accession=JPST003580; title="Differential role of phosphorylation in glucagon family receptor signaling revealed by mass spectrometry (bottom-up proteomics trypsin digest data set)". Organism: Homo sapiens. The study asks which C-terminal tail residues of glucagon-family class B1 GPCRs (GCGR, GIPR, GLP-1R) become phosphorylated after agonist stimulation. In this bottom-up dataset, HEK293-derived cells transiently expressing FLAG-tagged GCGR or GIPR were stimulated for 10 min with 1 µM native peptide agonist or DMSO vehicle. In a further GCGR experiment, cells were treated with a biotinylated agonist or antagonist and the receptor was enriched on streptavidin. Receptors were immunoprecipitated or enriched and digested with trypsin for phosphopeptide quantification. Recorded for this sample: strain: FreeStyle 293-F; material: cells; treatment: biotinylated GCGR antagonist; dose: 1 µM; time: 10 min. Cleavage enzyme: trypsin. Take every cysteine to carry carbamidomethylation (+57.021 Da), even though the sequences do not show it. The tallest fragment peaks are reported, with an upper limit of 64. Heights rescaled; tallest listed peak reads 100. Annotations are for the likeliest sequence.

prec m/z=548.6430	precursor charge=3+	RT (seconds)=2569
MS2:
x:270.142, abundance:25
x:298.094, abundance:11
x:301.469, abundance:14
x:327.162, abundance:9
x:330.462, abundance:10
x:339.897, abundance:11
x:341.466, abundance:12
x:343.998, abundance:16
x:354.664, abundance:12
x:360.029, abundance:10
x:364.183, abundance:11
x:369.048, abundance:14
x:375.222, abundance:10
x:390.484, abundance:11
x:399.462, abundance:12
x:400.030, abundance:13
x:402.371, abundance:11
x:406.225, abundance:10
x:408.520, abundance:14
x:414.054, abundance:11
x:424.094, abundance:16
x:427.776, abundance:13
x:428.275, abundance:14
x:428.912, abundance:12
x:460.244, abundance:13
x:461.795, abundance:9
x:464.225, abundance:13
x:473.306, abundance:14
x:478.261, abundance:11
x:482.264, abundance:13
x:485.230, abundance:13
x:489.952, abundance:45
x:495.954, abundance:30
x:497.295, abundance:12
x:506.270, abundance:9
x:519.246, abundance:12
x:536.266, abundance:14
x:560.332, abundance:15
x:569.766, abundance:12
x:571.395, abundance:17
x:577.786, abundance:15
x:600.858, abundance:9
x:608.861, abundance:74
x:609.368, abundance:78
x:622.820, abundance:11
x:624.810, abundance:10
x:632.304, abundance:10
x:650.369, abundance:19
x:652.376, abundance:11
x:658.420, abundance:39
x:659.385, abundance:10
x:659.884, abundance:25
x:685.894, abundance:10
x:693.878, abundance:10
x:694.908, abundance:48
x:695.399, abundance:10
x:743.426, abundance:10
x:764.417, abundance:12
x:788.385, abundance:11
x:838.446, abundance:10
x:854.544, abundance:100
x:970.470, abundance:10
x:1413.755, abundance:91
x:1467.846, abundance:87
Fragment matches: 571.395 (y5), 658.420 (y6 +S), 854.544 (y8 +PV), 427.776 (y8^2+), 560.332 (y11^2+ +AGH), 608.861 (y12^2+ +P), 659.385 (y13^2+ +T), 694.908 (y14^2+ +A), 743.426 (y15^2+ +P), 495.954 (y15^3+), 327.162 (b4), 650.369 (y13-H2O^2+), 685.894 (y14-H2O^2+), 1467.846 (y15-H2O), 270.142 (PAT internal), 609.368 (y12^2+ M+1)
Putative peptide: ASPATPAGHPVSGLLLR [confident, 99%]
Mods: none; Mass error: -5.1 ppm; Bonds covered: 8 of 16; Protein: Fibrosin-1-like protein (FBRSL1, Q9HCM7); Residues: 789-805; Protein's organism: Homo sapiens